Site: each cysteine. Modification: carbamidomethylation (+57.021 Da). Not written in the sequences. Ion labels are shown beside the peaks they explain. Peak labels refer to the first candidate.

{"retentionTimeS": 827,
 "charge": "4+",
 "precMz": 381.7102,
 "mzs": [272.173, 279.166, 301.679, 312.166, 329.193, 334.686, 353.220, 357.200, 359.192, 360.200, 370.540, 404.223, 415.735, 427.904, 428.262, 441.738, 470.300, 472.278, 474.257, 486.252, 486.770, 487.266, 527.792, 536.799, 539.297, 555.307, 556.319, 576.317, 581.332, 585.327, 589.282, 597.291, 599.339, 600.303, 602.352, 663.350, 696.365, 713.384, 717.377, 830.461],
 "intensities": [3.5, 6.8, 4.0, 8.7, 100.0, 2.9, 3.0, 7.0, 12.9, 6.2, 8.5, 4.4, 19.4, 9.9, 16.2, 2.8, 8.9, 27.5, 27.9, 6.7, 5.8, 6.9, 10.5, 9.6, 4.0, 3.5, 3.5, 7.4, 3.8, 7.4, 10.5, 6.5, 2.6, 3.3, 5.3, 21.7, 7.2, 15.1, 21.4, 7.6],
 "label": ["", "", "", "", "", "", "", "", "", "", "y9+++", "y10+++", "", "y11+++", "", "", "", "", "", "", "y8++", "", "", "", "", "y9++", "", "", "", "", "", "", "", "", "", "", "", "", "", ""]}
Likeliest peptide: ELATHLAVEQEKR (prob. 0.90)
Modified residues: none
Molecular formula: C65H110N20O22
Precursor mass error: +0.9 ppm
Matched intensity: 7%
Protein: histidine kinase (MXAN_2785, Q1D8M1)
Location: 381-393
Organism: Myxococcus xanthus
Probably mixed in: LKEDVQVPGR (3+, m/z 380.88): 329.193 = y3, 428.262 = y4, 556.319 = y5, 585.327 = b5, 713.384 = b6

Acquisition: Derived from Myxococcus xanthus DK 1622. The sample: strain: DK1622 background; material: cells. Peptides were generated by digestion with trypsin. Peptides were fragmented with HCD and the spectra were recorded on Orbitrap Exploris 480.